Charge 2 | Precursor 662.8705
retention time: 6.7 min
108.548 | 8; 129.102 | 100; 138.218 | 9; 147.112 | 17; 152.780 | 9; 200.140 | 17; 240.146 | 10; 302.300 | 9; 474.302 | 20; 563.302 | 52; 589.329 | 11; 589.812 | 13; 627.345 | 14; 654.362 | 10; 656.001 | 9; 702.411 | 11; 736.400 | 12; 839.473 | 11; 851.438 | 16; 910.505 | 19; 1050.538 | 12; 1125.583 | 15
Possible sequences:
1) AKSQAHIDAGAKK [0.99]
PTMs: none
Elemental formula: C56H97N19O18
Theoretical neutral mass: 1323.7259 Da
Mass error: +0.4 ppm
Intensity explained: 87%
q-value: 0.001
Stretches of unproven order: S3-Q4, A9-A11
Peak assignments:
147.112 y1
474.302 y5
589.329 y6
702.411 y7
839.473 y8
910.505 y9
1125.583 y11
563.302 y11++
627.345 y12++
200.140 b2
736.400 b7
851.438 b8
1050.538 b11
589.812 b12++
129.102 y1-H2O
654.362 precursor-NH3++

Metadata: For digestion, trypsin was used.